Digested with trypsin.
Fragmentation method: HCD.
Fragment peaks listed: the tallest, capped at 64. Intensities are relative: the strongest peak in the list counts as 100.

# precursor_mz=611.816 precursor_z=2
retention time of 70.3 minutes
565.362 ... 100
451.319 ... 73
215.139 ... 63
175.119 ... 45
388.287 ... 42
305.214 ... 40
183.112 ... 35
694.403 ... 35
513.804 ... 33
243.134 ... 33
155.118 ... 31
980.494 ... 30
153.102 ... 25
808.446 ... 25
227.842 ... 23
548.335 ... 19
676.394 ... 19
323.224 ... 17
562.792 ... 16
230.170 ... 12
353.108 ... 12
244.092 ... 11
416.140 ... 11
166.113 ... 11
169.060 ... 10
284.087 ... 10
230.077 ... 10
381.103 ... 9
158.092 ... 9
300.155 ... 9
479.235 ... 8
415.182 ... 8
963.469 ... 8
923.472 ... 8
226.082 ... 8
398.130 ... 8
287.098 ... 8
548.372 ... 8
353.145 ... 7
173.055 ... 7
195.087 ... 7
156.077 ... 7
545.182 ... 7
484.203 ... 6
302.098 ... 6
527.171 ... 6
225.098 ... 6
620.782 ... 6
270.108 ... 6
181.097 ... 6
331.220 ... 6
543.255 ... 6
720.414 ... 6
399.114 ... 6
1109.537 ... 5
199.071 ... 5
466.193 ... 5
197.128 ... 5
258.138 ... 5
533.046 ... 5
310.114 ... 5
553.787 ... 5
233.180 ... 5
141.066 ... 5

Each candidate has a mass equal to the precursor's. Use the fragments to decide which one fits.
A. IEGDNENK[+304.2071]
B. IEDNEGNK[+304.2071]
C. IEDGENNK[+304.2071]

A, i.e. IEGDNENK[+304.2071]. Counting the matched b and y ions gives 10 for A, 5 for B and 7 for C.

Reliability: 99%
Assigned peaks: 173.055 is GD internal; 215.139 is a2; 226.082 is NE-H2O internal; 230.077 is DN internal; 243.134 is b2; 244.092 is NE internal; 284.087 is EGD-H2O internal; 287.098 is GDN internal; 300.155 is b3; 302.098 is EGD internal; 305.214 is tag ion; 415.182 is b4; 416.140 is EGDN internal; 451.319 is y1; 548.335 is y2-NH3; 565.362 is y2; 676.394 is y3-H2O; 694.403 is y3; 808.446 is y4; 923.472 is y5; 963.469 is y6-NH3; 980.494 is y6; 1109.537 is y7